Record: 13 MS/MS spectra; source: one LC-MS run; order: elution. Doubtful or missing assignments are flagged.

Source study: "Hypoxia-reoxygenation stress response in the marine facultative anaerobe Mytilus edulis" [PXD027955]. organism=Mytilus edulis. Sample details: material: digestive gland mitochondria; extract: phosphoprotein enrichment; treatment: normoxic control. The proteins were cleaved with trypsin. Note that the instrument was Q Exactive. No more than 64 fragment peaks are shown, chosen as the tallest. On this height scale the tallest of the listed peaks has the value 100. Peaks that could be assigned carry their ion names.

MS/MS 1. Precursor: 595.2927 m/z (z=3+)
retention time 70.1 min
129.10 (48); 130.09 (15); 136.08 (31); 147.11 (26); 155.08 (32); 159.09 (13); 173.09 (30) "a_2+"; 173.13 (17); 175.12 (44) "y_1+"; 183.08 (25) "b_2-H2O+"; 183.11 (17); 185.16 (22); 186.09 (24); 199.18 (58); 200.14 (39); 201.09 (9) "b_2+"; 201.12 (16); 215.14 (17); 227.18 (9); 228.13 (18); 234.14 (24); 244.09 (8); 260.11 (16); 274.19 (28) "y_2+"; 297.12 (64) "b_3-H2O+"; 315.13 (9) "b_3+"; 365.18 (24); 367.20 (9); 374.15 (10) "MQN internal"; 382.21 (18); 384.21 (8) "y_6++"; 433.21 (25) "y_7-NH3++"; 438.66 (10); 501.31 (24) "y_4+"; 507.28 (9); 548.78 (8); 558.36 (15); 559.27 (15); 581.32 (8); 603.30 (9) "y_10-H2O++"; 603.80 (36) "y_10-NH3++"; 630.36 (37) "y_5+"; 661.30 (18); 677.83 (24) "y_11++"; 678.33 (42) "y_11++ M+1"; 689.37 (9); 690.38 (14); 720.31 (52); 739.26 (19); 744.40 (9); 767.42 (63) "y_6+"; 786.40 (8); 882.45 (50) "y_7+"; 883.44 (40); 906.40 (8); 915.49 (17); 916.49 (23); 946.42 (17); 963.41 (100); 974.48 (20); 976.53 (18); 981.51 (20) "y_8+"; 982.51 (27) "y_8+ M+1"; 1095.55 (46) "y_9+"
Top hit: EANIMQNVDHENIVR at M+2 (confidence 0.99)
Backbone bonds with an ion: 11 of 14
Protein's organism: Mytilus edulis
Order not shown by the fragments: E1-A2, M5-Q6, N12-I13

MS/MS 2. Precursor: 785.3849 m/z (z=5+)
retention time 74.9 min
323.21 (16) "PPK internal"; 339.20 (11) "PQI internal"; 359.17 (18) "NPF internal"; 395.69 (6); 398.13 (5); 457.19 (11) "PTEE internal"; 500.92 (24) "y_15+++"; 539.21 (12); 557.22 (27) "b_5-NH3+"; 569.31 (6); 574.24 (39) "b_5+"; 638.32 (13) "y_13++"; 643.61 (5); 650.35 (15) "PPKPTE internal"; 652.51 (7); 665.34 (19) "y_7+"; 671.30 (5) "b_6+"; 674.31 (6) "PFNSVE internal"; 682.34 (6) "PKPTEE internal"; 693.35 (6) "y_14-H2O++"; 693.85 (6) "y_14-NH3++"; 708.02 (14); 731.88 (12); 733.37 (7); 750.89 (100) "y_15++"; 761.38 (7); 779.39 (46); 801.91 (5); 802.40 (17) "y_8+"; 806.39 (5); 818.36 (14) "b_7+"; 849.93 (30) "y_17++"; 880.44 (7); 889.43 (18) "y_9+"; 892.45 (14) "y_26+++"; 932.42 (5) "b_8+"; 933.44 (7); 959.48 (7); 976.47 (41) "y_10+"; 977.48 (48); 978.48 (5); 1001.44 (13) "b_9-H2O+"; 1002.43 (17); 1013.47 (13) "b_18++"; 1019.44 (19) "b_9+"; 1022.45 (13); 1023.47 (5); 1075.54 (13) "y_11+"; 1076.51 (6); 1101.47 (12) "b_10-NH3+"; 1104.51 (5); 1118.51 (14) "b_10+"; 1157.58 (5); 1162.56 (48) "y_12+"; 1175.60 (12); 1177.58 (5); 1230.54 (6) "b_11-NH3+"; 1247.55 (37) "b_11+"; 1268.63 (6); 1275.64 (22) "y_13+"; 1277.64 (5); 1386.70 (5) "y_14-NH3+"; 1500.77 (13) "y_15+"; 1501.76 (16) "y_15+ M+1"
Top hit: KDESNPFNSVEPPKPTEEPTPTPQISVSSHSSSSAVK at M+1 (confidence 0.90)
Backbone bonds with an ion: 17 of 36
Protein's organism: Mytilus edulis
Order not shown by the fragments: K1-N5, P12-E18, P19-T20, P21-T22, P23-Q24, S31-K37

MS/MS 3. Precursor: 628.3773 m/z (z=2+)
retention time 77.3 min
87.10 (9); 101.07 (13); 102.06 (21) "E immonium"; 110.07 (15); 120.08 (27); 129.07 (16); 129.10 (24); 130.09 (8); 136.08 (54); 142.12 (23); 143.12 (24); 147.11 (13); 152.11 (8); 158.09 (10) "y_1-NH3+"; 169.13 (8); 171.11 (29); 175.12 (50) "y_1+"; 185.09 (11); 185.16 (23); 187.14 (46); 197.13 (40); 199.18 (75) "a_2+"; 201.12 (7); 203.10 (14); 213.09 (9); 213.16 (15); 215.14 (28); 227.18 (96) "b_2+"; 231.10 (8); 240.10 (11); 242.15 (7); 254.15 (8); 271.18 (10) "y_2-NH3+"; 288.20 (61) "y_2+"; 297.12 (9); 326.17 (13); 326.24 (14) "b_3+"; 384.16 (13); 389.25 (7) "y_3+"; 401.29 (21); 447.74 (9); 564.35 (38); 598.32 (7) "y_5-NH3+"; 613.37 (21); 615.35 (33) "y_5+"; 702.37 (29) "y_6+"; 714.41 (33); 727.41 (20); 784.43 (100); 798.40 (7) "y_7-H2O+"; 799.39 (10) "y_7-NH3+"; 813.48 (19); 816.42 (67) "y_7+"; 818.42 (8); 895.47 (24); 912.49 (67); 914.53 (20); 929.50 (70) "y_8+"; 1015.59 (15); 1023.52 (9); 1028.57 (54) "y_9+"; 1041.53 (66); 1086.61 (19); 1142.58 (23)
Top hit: ILVLNSPETIR at M+1 (confidence 0.99)
Backbone bonds with an ion: 8 of 10
Protein's organism: Mytilus edulis
Order not shown by the fragments: P7-E8

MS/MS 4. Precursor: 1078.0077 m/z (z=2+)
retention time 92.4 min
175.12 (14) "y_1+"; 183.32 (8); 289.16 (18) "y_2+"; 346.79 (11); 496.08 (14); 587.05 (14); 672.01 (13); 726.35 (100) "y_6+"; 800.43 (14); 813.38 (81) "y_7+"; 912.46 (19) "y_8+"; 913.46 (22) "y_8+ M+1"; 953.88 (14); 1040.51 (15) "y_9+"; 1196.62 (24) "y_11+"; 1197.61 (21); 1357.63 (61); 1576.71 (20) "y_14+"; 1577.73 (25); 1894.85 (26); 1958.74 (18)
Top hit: FLGPYGYC[+57.0215]GVQVSPPNENR at M+1 (confidence 0.90)
Backbone bonds with an ion: 8 of 18
Order not shown by the fragments: F1-Y5, G6-C8, G9-V10, P14-E17

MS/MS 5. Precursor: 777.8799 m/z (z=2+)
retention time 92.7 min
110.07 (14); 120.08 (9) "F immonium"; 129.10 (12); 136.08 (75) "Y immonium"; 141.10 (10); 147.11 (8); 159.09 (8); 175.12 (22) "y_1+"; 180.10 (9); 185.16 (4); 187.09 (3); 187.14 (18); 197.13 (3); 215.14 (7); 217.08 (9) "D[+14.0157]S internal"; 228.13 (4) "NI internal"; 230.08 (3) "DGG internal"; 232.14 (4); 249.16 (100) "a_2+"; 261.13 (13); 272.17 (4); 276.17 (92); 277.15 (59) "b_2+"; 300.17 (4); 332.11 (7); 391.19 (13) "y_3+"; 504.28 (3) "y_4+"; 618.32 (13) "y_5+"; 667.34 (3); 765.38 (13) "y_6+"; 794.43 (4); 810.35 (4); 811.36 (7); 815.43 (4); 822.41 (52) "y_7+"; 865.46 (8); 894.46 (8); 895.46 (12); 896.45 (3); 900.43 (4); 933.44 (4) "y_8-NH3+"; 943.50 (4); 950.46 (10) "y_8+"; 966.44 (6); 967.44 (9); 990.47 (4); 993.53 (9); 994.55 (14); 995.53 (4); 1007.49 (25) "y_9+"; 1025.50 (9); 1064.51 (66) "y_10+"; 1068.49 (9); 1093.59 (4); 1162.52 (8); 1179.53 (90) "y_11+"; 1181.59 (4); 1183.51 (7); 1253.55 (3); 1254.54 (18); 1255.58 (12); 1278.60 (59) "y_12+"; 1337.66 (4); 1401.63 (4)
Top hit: YLVDGGQGFNID[+14.0157]SR (confidence 0.40) or YLVDGGQGFNIDSR[+14.0157] (confidence 0.25) or anything else (confidence 0.35)
The doubt is over which residue is modified.

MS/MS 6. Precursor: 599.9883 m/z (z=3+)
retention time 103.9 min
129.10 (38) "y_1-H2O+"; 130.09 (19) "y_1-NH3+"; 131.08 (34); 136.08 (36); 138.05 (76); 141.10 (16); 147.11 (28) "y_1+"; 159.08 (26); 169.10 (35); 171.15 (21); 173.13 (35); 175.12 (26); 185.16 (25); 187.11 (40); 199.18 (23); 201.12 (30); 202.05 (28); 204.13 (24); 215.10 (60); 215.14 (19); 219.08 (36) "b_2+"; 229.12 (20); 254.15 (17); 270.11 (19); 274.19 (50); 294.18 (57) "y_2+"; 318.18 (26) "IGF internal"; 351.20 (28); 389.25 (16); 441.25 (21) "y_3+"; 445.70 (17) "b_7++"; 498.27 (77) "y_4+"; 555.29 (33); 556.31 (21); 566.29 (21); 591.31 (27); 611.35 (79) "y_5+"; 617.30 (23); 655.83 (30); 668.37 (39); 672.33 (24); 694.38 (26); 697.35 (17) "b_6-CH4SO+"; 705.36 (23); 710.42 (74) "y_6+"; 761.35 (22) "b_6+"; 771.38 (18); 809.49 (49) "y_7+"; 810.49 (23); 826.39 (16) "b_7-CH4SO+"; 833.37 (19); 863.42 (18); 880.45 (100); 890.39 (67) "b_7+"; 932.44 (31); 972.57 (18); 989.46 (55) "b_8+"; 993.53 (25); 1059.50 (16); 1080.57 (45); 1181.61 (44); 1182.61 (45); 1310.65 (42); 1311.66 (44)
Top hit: AM[+15.9949]IEK[+57.0215]DEVVVIGFFK (confidence 0.70) or anything else (confidence 0.30)

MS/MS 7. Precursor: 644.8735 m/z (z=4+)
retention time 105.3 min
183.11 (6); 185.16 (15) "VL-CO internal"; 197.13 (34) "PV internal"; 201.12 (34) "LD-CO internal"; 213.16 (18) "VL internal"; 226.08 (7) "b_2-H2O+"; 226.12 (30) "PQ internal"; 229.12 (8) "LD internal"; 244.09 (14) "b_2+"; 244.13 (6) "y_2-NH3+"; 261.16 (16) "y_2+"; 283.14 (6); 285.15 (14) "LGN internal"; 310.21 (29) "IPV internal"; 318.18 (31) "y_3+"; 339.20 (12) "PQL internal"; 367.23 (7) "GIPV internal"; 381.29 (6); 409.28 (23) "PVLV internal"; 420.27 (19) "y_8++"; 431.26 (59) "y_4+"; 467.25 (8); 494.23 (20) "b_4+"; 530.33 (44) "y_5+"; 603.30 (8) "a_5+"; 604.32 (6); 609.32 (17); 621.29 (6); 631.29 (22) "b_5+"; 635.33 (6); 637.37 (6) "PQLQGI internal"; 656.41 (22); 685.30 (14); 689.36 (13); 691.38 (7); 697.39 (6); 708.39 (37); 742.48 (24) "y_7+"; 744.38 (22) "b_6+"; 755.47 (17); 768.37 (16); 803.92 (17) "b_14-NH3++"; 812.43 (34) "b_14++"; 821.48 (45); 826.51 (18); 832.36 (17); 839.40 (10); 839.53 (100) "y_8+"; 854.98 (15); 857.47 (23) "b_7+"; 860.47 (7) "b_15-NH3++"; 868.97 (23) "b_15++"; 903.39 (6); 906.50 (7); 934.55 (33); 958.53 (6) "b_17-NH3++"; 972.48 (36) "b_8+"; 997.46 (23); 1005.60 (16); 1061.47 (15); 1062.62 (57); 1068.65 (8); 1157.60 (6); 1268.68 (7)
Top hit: NELHHLLDKPQLQGIPVLVLGNK at M+1 (confidence 0.99)
Backbone bonds with an ion: 13 of 22
Order not shown by the fragments: N1-E2, L3-H4, K9-G14, V17-L18, N22-K23

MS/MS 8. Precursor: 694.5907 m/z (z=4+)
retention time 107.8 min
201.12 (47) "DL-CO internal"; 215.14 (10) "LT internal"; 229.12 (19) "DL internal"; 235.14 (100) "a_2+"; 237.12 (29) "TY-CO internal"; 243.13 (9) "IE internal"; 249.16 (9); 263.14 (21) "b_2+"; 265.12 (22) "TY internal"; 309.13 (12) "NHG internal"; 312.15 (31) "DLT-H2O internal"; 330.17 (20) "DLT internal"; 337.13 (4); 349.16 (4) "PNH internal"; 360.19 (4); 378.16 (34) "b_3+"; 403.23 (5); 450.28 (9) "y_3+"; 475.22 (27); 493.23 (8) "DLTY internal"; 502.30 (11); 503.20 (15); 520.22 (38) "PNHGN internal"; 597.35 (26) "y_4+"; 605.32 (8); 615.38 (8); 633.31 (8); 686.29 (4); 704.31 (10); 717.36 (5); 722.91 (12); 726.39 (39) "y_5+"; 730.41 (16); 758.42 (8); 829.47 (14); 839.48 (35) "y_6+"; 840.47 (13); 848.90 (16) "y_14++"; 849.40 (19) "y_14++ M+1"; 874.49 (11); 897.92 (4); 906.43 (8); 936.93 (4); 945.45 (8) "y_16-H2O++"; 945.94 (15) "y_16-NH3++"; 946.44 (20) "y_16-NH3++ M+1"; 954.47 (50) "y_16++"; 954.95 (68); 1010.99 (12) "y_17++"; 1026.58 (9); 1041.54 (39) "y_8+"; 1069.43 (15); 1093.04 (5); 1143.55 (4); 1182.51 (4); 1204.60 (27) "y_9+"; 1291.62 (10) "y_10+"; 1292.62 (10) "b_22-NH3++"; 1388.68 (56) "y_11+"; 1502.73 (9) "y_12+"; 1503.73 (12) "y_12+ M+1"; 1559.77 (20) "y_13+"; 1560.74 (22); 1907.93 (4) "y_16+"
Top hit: YVDLTYIPNHGNPSYSDIEFFKR (confidence 0.99)
Backbone bonds with an ion: 15 of 22
Protein's organism: Mytilus edulis
Order not shown by the fragments: Y1-V2, L4-Y6, P8-N9, S16-D17, F21-R23

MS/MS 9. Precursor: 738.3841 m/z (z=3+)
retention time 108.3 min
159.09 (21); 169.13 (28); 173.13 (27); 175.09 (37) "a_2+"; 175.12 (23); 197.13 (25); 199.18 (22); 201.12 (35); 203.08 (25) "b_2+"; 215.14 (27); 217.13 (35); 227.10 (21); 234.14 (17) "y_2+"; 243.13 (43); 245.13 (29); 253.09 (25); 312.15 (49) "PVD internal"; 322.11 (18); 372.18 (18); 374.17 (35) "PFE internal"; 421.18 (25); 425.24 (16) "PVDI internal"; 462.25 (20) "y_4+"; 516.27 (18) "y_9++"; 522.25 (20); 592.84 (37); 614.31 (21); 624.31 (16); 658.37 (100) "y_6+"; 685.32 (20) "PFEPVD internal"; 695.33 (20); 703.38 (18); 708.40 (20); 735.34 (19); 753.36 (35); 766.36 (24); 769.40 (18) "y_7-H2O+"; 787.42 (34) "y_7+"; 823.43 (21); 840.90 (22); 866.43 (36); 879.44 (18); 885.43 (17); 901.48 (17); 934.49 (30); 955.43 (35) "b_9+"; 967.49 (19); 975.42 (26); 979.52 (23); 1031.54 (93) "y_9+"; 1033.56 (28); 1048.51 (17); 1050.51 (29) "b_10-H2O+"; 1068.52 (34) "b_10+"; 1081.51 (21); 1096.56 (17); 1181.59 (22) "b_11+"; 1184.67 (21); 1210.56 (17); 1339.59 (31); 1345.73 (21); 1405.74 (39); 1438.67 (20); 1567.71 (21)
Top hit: AMLESQGHTLIPFEPVDISK at M+1 (confidence 0.90)
Backbone bonds with an ion: 8 of 19
Order not shown by the fragments: A1-M2, L3-T9, P12-F13, P15-V16, D17-I18, S19-K20

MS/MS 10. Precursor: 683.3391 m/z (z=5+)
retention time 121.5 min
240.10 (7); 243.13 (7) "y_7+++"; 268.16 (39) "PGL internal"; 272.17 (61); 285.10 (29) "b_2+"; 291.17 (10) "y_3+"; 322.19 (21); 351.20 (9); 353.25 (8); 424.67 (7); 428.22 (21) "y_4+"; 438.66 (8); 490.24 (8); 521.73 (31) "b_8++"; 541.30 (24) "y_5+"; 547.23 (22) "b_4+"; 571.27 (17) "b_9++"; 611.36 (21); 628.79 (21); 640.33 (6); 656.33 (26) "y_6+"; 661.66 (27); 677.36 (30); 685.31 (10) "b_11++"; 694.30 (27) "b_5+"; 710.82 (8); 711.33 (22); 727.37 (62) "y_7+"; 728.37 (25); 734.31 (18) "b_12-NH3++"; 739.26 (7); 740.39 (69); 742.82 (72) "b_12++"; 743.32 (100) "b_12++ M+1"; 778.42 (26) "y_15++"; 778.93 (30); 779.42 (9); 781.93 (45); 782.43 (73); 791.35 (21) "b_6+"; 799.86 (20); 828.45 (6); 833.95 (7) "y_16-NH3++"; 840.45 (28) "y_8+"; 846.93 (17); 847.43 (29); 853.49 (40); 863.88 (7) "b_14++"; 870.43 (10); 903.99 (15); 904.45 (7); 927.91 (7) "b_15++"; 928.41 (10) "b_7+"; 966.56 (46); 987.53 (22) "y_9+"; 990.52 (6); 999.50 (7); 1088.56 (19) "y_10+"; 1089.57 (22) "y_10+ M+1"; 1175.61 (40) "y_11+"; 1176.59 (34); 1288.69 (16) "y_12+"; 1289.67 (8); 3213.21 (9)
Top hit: HM[+15.9949]YVFPHNVNNDLEQPGLLSTFIADLHSGK at M+3 (confidence 0.98)
Backbone bonds with an ion: 21 of 29
Protein's organism: Mytilus edulis
Order not shown by the fragments: H1-M2, Y3-V4, L13-E14, P16-L18, S28-K30

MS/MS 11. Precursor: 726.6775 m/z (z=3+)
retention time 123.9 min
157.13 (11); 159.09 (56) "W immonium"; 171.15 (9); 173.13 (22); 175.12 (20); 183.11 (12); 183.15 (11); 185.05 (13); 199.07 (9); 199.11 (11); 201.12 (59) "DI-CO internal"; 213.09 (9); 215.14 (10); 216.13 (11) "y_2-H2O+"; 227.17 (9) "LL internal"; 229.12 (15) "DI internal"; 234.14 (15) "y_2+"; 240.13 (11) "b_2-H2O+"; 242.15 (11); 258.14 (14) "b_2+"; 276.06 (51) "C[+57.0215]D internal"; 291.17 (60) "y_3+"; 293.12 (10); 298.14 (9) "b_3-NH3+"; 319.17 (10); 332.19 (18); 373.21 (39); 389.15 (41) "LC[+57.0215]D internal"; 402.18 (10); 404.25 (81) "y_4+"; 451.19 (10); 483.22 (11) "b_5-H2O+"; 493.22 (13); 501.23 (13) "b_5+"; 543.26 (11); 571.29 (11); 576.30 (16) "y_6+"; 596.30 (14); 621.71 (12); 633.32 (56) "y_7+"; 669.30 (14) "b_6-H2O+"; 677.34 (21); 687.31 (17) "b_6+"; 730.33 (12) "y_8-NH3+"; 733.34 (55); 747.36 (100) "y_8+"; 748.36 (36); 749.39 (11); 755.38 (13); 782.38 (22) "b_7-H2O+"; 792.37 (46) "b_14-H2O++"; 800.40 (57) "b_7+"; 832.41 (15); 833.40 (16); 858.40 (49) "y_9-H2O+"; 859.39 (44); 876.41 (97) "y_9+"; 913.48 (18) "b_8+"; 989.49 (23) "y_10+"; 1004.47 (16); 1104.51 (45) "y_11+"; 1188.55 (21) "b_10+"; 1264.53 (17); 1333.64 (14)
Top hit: EKGADWLLC[+57.0215]DIENGGDLGSK at M+1 (confidence 0.99)
Backbone bonds with an ion: 14 of 19
Protein's organism: Mytilus edulis
Order not shown by the fragments: E1-K2, G3-D5, G15-D16, S19-K20

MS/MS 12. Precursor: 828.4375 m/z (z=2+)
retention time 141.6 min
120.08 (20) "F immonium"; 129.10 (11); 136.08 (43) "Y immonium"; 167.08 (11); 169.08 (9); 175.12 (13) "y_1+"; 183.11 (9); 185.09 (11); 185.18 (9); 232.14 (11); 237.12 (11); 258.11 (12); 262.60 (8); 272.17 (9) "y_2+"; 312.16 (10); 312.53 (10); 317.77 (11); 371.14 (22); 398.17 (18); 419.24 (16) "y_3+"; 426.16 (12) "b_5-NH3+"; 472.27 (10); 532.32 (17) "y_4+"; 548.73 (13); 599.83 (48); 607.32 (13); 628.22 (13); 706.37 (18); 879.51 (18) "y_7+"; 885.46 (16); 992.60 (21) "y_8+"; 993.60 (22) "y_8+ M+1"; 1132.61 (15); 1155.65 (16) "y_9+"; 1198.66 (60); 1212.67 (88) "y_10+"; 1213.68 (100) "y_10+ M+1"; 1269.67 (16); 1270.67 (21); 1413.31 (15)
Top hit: GGDNVGYITFVLFPR at M+1 (confidence 0.98)
Backbone bonds with an ion: 8 of 14
Protein's organism: Mytilus edulis
Order not shown by the fragments: G1-V5, T9-V11

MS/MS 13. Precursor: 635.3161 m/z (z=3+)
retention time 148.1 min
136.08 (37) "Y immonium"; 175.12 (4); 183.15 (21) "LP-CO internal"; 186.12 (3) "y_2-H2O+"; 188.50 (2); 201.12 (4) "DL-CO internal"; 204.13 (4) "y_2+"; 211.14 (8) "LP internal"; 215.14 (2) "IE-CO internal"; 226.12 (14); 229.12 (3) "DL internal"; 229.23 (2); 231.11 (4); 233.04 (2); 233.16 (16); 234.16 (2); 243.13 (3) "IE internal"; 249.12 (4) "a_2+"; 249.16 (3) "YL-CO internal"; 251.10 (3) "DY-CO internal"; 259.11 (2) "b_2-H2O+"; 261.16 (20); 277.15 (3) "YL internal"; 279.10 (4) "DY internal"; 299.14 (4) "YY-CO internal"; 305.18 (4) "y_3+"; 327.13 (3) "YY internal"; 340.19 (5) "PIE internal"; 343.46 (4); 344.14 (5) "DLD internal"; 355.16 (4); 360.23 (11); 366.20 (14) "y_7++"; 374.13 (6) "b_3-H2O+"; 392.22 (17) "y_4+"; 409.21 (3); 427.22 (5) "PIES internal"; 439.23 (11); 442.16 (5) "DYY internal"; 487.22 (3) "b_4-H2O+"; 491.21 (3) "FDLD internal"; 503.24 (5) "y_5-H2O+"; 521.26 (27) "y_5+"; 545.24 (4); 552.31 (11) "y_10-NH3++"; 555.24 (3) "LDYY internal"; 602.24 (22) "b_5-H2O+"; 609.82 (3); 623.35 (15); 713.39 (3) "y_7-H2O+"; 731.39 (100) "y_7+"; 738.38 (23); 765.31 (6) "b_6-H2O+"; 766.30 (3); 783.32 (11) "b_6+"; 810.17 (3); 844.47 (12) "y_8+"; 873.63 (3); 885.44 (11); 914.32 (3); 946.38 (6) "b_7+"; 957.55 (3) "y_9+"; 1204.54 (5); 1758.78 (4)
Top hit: EFDLDYYLLPIESTGK at M+1 (confidence 0.99)
Backbone bonds with an ion: 8 of 15
Protein's organism: Mytilus edulis
Order not shown by the fragments: E1-Y6, P10-I11, G15-K16